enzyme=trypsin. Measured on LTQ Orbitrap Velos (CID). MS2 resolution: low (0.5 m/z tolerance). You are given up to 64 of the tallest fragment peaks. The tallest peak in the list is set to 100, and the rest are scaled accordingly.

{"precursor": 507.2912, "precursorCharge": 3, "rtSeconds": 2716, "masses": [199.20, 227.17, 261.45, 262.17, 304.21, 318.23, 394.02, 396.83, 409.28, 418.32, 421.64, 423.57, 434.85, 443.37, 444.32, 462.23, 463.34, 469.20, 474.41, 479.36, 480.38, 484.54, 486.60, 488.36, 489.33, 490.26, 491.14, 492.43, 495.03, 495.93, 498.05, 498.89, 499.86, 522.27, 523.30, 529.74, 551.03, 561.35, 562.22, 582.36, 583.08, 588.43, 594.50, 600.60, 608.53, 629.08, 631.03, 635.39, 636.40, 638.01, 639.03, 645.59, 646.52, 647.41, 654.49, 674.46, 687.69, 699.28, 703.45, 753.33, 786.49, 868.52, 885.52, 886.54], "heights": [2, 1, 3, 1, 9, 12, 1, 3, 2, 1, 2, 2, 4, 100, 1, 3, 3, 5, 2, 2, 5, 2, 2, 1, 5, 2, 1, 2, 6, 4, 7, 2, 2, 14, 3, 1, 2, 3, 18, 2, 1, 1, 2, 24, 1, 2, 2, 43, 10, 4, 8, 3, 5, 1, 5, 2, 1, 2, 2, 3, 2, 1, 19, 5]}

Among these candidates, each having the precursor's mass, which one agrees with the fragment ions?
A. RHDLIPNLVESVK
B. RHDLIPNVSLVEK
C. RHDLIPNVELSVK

Selected: A, RHDLIPNLVESVK.

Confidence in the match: confident, 99%
Interpreted peaks:
* 318.23 = b(5)²⁺
* 409.28 = b(3)
* 443.37 = y(8)²⁺
* 462.23 = y(4)
* 480.38 = b(8)²⁺
* 522.27 = b(4)
* 523.30 = b(4) isotope
* 561.35 = y(5)
* 635.39 = b(5)
* 636.40 = b(5) isotope
* 638.01 = b(11)²⁺
* 885.52 = y(8)
* 886.54 = y(8) isotope